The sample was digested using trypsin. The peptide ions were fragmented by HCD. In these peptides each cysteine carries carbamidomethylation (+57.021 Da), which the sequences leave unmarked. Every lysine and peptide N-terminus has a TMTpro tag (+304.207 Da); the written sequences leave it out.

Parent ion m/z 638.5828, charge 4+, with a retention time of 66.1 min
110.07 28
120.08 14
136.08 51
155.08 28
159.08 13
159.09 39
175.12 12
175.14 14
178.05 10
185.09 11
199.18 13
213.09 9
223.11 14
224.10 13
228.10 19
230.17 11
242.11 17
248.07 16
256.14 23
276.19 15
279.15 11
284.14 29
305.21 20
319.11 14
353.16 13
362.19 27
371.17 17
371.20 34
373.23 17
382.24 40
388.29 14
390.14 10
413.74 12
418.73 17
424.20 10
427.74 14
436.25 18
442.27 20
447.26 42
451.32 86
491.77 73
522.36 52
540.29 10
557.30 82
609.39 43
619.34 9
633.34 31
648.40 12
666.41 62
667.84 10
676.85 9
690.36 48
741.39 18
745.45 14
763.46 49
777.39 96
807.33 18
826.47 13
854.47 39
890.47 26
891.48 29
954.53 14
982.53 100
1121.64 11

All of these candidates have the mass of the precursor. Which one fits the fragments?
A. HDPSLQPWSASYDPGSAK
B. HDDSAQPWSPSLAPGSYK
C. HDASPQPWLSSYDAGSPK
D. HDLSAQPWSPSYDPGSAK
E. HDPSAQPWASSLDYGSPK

Best fit: A
b and y ions matched in the spectrum: 18 for A, 4 for B, 6 for C, 9 for D and 6 for E.

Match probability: 99%
What each peak is: 110.07 imm. H; 136.08 imm. Y; 155.08 internal PG; 159.08 internal SA; 159.09 imm. W; 185.09 internal PS; 213.09 internal DP; 224.10 internal PGS-H2O; 242.11 internal PGS; 256.14 internal PW-CO; 279.15 b2 2+; 284.14 internal PW; 305.21 intact tag; 353.16 internal PWS-H2O; 362.19 b4-H2O 2+; 371.17 internal PWS; 371.20 b4 2+; 373.23 y5-H2O 2+; 382.24 y5 2+; 418.73 b5-H2O 2+; 427.74 b5 2+; 442.27 b1; 451.32 y1; 491.77 b6 2+; 522.36 y2; 540.29 b7 2+; 557.30 b2; 609.39 y3; 633.34 b8 2+; 648.40 y4-H2O; 666.41 y4; 667.84 b9-H2O 2+; 676.85 b9 2+; 741.39 b4; 745.45 y5-H2O; 763.46 y5; 826.47 a5; 854.47 b5; 954.53 a6; 982.53 b6